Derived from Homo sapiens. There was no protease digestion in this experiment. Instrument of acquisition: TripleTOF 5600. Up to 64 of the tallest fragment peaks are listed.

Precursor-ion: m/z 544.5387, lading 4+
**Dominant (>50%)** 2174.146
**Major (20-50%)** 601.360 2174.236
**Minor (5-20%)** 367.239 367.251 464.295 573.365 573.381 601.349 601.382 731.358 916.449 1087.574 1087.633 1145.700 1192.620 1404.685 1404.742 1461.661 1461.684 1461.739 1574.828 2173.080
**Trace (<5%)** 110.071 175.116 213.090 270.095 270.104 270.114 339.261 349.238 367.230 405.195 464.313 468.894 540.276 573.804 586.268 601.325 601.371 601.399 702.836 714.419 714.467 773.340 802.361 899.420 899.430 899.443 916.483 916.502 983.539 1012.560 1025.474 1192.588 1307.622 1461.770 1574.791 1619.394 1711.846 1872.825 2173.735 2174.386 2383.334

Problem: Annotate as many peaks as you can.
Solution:
y1 +R: 175.116
y7: 916.449
y9 +YI: 1192.588
y10 +D: 1307.622
y11 +P: 1404.685
y11²⁺: 702.836
y11³⁺: 468.894
y12 +G: 1461.684
y12²⁺: 731.358
y13 +I: 1574.791
y14 +H: 1711.846
b3 +RPI: 367.251
b4 +P: 464.295
b5 +H: 601.360
b6 +I: 714.419
b9 +GPD: 983.539
b10²⁺ +Y: 573.804
y6-NH3: 802.361
y7-NH3: 899.420
b3-H2O: 349.238
a3: 339.261
a5: 573.365
parent-NH3⁴⁺: 540.276
internal GPD: 270.104
imm H: 110.071

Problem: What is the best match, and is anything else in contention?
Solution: RPIPHIGPDYIPTEEERR [confident]

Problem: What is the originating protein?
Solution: OCIA domain-containing protein 1 (OCIAD1, Q9NX40), residues 16 to 33.

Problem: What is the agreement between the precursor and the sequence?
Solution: The deviation from the calculated m/z of 544.5381 is +1.1 ppm.

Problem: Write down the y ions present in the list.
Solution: y1, y7, y9, y10, y11, y12, y13 and y14.